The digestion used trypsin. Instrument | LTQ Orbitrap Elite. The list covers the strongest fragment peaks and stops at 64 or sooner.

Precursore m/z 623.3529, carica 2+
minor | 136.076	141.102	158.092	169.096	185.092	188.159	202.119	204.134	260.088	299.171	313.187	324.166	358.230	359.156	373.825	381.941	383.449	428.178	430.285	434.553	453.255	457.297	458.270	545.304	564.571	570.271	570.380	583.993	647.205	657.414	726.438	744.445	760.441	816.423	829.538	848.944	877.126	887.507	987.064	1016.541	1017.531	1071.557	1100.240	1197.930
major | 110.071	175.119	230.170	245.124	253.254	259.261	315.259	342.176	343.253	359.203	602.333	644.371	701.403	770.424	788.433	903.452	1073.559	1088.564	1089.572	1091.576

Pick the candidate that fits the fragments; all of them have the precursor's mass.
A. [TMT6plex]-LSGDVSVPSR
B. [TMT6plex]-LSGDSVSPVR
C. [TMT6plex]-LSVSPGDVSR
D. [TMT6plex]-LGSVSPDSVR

The answer is A, [TMT6plex]-LSGDVSVPSR. Counting the matched b and y ions gives 13 for A, 9 for B, 5 for C and 3 for D.

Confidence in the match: secure, 99%
Assignments:
* 175.12 = y1
* 359.20 = y3
* 458.27 = y4
* 545.30 = y5
* 644.37 = y6
* 816.42 = y8
* 903.45 = y9
* 343.25 = b1
* 430.29 = b2
* 602.33 = b4
* 701.40 = b5
* 788.43 = b6
* 887.51 = b7
* 158.09 = y1-17
* 245.12 = y2-17
* 342.18 = y3-17
* 770.42 = b6-18
* 315.26 = a1
* 760.44 = a6
* 185.09 = int(PS)
* 260.09 = int(SGD)
* 359.16 = int(SGDV)
* 230.17 = whole tag